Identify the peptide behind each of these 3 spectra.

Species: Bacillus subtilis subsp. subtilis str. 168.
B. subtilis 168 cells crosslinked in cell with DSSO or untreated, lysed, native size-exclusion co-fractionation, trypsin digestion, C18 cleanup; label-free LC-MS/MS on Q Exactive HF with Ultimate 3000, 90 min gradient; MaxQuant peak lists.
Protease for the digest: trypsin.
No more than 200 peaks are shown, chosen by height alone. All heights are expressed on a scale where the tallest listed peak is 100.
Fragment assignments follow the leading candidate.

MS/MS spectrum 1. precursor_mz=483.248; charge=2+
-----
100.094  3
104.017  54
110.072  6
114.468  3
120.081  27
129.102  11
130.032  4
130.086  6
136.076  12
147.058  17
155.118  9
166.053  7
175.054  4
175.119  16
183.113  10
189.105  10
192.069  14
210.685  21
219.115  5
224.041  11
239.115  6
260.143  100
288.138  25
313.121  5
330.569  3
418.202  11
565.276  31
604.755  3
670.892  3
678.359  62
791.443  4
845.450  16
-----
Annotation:
ion	m/z
y1	175.119
y4	418.202
y5	565.276
y6	678.359
y7	791.443
b2	288.138
a1	147.058
a2	260.143
F immonium	120.081
Plausible peptides:
- C[+71.0371]ILFGGER | highly likely

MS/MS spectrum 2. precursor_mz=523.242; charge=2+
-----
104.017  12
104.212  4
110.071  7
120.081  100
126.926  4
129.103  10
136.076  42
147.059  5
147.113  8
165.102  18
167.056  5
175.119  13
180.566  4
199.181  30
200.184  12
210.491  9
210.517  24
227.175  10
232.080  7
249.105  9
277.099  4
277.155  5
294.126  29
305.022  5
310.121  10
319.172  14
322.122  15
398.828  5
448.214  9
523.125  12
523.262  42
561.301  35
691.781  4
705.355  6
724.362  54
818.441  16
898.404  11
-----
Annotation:
ion	m/z
y1	175.119
y3	319.172
y4	448.214
y5	561.301
y6	724.362
y7	898.404
b2	322.122
a2	294.126
internal YL	277.155
F immonium	120.081
Y immonium	136.076
Plausible peptides:
- FC[+71.0371]YLESGR | highly likely

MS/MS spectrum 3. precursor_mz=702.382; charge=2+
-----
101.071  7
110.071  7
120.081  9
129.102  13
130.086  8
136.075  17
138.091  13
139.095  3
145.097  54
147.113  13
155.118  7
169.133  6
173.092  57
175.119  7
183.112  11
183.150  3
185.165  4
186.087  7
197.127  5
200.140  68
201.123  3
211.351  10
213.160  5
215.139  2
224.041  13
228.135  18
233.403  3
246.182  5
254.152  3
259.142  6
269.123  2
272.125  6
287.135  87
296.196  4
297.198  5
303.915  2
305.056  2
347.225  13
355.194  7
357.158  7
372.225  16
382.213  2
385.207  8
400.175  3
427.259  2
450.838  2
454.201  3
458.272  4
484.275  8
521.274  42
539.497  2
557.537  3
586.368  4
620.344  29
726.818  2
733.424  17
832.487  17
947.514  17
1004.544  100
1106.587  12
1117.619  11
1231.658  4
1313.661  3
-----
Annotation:
ion	m/z
y1	147.113
y2	246.182
y3	347.225
y4	521.274
y5	620.344
y6	733.424
y7	832.487
y8	947.514
y9	1004.544
y10	1117.619
y11	1231.658
b2	173.092
b3	287.135
y1-H2O	129.102
y1-NH3	130.086
b3-H2O	269.123
b4-H2O	382.213
a2	145.097
a3	259.142
internal TV-H2O	183.112
internal VI-CO	185.165
internal AN	186.087
internal NI-CO	200.140
internal TV	201.123
internal VI	213.160
internal NI	228.135
internal GDV	272.125
internal IGDV	385.207
Plausible peptides:
- TANIGDVIVC[+71.0371]TVK | highly likely